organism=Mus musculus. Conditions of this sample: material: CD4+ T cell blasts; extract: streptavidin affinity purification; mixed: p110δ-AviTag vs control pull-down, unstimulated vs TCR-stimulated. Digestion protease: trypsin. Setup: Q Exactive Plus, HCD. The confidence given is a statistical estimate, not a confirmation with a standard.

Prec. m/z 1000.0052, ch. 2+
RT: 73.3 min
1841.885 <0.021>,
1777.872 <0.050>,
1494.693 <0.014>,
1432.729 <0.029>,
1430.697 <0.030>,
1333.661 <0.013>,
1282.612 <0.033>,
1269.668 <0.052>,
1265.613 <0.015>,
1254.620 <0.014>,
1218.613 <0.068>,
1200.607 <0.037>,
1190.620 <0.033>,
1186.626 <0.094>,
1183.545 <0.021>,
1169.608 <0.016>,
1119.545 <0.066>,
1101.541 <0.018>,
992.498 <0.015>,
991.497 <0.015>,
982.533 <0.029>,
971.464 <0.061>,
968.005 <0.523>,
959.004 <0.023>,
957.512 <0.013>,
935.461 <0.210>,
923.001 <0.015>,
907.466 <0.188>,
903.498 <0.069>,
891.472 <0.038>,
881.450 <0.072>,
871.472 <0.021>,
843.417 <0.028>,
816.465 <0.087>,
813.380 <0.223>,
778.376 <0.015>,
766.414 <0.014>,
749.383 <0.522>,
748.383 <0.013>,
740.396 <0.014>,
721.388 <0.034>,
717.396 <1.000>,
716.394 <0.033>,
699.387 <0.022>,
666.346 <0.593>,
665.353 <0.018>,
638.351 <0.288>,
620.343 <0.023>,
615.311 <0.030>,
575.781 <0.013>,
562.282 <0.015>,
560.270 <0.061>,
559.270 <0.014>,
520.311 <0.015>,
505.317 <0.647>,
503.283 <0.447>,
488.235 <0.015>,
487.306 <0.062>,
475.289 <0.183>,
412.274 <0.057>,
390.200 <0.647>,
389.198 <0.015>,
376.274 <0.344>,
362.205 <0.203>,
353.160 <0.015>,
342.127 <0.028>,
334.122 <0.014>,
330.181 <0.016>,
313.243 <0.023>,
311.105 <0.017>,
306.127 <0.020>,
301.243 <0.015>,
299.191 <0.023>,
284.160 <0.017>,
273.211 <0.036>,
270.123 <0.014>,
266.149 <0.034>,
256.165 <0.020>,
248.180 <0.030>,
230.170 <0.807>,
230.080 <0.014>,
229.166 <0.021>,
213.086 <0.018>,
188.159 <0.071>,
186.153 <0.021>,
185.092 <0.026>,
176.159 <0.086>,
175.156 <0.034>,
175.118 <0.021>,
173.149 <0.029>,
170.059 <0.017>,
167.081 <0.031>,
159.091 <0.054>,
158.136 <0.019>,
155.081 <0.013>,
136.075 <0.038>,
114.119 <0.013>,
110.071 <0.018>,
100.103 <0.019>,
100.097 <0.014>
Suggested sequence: (tmt)-C(cam)LYM(ox)WPSVPDEK(tmt), probability 0.99
Calculated monoisotopic mass: 1997.9997 Da; Precursor mass error: -1.9 ppm; Share of listed intensity explained: 83%; Bonds covered: 10 of 11; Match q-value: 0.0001; Neutral mass: 1997.996 Da; Residues whose order the peaks leave open: W5-P6
Annotated peaks:
136.075  Y immonium
159.091  W immonium
167.081  int. PS-18
185.092  int. PS
213.086  int. PD
230.170  cleaved tag
266.149  int. PSV-18
284.160  int. PSV
306.127  int. M(ox)W-28
311.105  int. YM(ox)
334.122  int. M(ox)W
342.127  int. PDE
362.205  a1
376.274  y1
390.200  b1
475.289  a2
487.306  y2-18
503.283  b2
505.317  y2
620.343  y3
638.351  a3
666.346  b3
699.387  y4-18
717.396  y4
749.383  b4-64
813.380  b4
816.465  y5
903.498  y6
935.461  b5-64
968.005  parent-64^2
982.533  y7-18
991.497  parent-17^2
1119.545  b7-64
1169.608  y8-17
1183.545  b7
1186.626  y8
1218.613  b8-64
1254.620  a8
1269.668  y9-64
1282.612  b8
1333.661  y9
1430.697  b10-64
1432.729  y10-64
1494.693  b10